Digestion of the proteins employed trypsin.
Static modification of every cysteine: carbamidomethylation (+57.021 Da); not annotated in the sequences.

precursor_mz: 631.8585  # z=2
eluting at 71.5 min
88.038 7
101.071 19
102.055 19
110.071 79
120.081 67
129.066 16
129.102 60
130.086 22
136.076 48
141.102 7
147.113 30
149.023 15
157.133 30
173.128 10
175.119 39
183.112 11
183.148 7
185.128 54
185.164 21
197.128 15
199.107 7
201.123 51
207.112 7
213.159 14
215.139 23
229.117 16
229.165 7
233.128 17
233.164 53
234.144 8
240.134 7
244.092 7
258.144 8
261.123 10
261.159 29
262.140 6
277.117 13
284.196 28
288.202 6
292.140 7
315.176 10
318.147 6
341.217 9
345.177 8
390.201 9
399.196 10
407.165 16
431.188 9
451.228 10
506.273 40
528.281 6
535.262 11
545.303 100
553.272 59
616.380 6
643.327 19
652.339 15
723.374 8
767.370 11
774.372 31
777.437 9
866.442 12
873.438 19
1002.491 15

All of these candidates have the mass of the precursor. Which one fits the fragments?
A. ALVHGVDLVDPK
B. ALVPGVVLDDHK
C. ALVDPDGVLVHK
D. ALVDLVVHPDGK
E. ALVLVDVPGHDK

Selected: E, ALVLVDVPGHDK.

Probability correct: 0.99
Marked peaks:
- 147.113: y1
- 262.140: y2
- 399.196: y3
- 553.272: y5
- 652.339: y6
- 767.370: y7
- 866.442: y8
- 185.128: b2
- 284.196: b3
- 129.102: y1-H2O
- 130.086: y1-NH3
- 535.262: y5-H2O
- 157.133: a2
- 292.140: int PGH
- 407.165: int PGHD
- 88.038: imm D
- 110.071: imm H